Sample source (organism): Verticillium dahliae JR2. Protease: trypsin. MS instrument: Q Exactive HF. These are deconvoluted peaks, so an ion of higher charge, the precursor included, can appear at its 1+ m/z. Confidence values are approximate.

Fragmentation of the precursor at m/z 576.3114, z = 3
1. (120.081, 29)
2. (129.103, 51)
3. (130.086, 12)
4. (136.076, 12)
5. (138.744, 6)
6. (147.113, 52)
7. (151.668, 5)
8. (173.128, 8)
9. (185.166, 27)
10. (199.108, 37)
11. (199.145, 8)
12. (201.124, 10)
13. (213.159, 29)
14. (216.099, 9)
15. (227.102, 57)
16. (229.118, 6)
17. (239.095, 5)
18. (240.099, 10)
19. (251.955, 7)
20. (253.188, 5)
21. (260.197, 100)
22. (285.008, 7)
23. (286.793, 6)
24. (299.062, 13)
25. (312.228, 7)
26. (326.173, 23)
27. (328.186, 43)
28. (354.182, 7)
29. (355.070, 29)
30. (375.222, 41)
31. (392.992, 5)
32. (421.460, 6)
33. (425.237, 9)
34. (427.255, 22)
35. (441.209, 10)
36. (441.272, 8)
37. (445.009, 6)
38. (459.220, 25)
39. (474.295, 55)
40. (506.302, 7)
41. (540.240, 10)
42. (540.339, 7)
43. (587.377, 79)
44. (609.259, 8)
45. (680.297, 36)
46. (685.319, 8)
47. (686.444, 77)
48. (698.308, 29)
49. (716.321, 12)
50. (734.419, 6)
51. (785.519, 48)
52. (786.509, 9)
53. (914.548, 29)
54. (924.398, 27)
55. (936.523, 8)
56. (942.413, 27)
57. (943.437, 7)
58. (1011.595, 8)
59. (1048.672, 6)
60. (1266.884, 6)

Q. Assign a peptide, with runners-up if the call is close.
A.
1. EQKGDASPEVVIVDLK, probability 0.99

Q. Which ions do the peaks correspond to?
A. 129.10 [y1-H2O], 130.09 [y1-NH3], 147.11 [y1], 185.17 [internal VI-CO], 199.11 [internal PE-CO], 199.15 [internal VV], 201.12 [internal EV-CO], 213.16 [internal VI], 227.10 [internal PE], 229.12 [internal EV], 240.10 [b2-H2O], 260.20 [y2], 312.23 [internal VVI], 326.17 [internal PEV], 328.19 [internal EVV], 375.22 [y3], 425.24 [internal PEVV], 427.26 [internal VIVD], 441.27 [internal EVVI], 474.30 [y4], 506.30 [y9++], 540.24 [b5-H2O], 587.38 [y5], 686.44 [y6], 698.31 [b7-H2O], 716.32 [b7], 785.52 [y7], 914.55 [y8], 924.40 [b9-H2O], 942.41 [b9], 1011.60 [y9]

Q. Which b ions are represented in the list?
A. b7 and b9.